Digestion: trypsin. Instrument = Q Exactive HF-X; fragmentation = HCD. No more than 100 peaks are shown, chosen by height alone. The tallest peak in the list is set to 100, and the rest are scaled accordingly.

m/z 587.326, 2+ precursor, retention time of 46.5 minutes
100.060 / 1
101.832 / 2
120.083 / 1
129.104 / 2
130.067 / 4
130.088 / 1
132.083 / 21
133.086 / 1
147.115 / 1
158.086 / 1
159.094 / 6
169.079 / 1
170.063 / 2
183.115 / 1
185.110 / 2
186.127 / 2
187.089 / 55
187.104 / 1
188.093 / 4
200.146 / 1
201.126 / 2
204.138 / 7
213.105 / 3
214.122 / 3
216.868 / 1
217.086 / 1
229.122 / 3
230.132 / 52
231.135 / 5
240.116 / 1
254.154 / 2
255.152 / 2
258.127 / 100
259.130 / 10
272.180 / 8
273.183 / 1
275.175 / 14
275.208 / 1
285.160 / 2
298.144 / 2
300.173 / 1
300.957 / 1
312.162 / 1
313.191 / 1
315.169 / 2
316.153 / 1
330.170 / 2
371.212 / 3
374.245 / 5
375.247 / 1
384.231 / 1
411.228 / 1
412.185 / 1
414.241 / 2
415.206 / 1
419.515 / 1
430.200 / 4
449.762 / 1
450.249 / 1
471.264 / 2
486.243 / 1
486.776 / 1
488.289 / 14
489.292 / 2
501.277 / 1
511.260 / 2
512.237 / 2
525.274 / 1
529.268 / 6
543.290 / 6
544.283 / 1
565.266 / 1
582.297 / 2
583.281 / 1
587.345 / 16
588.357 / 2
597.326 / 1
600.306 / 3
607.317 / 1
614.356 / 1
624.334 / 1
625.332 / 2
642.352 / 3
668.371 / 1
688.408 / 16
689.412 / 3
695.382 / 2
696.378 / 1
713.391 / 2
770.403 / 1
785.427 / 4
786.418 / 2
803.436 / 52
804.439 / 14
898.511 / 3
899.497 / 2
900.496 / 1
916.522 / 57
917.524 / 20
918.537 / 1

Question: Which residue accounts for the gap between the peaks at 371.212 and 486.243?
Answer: The gap is 115.031, which matches aspartate (D), residue mass 115.027.

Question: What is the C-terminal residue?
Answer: That is lysine (K).

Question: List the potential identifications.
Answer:
1. AWIDTVNVAGK | 0.99

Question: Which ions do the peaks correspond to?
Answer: y1-H2O at 129.10 | y1-NH3 at 130.09 | y1 at 147.12 | imm(W) at 159.09 | TV-H2O internal at 183.12 | y2-H2O at 186.13 | TV internal at 201.13 | y2 at 204.14 | VN internal at 214.12 | DT internal at 217.09 | ID internal at 229.12 | a2 at 230.13 | a2+i at 231.14 | b2-H2O at 240.12 | b2 at 258.13 | b2+i at 259.13 | WI-CO internal at 272.18 | WI-CO internal+i at 273.18 | y3 at 275.18 | NVA internal at 285.16 | DTV-H2O internal at 298.14 | WI internal at 300.17 | IDT-H2O internal at 312.16 | VNV internal at 313.19 | TVN internal at 315.17 | DTV internal at 316.15 | IDT internal at 330.17 | b3 at 371.21 | y4 at 374.25 | y4+i at 375.25 | VNVA internal at 384.23 | TVNV internal at 414.24 | WID internal at 415.21 | DTVN internal at 430.20 | y9-H2O²⁺ at 449.76 | y9-NH3²⁺ at 450.25 | y5-NH3 at 471.26 | b4 at 486.24 | y5 at 488.29 | y5+i at 489.29 | y10-NH3²⁺ at 543.29 | y7 at 688.41 | y7+i at 689.41 | y8-H2O at 785.43 | y8 at 803.44 | y8+i at 804.44 | y9-H2O at 898.51 | y9-NH3 at 899.50 | y9-NH3+i at 900.50 | y9 at 916.52 | y9+i at 917.52

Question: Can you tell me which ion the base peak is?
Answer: That peak, m/z 258.127, is b2: the first 2 residues (AW), charge 1+.